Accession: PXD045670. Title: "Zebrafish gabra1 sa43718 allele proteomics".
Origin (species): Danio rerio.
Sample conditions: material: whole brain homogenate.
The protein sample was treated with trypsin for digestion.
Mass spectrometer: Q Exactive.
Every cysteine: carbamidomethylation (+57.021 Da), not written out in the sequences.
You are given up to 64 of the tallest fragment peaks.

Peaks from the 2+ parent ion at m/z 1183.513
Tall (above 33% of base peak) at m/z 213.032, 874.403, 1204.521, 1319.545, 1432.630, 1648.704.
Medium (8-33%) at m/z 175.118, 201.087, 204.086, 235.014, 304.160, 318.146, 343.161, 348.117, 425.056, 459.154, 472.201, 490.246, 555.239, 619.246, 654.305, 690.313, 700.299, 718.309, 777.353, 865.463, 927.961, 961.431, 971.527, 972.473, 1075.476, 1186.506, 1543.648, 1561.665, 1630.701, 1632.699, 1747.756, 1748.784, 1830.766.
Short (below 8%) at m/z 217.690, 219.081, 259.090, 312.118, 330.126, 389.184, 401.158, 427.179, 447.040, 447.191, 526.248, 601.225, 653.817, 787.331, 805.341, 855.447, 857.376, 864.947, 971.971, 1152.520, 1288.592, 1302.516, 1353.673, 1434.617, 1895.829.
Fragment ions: 175.118 = y1 +R; 304.160 = y2 +E; 490.246 = y3 +W; 777.353 = y6 +GTE; 874.403 = y7 +P; 961.431 = y8 +S; 1075.476 = y9 +N; 1204.521 = y10 +E; 1319.545 = y11 +D; 1432.630 = y12 +L; 1561.665 = y13 +E; 1648.704 = y14 +S; 472.201 = b5; 619.246 = b6 +M(+15.99); 718.309 = b7 +V; 805.341 = b8 +S; 1747.756 = b17; 857.376 = y7-17; 1186.506 = y10-18; 1302.516 = y11-17; 1543.648 = y13-18; 1630.701 = y14-18; 555.239 = b6-64; 601.225 = b6-18; 654.305 = b7-64; 700.299 = b7-18; 787.331 = b8-18; 690.313 = a7; 201.087 = internal AE; 219.081 = internal AM(+15.99); 259.090 = internal EE; 312.118 = internal AEE-18; 318.146 = internal AM(+15.99)V; 330.126 = internal AEE; 343.161 = internal SPGT; 447.191 = internal EAM(+15.99)V
Candidates, best first:
* AAEEAM(+15.99)VSELDENSPGTEWER - 0.99
Theoretical neutral mass: 2365.0016 Da | Intensity explained: 73% | Bonds covered: 15 of 20 | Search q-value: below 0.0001 | Taxon: Danio rerio | Precursor neutral mass: 2365.011 Da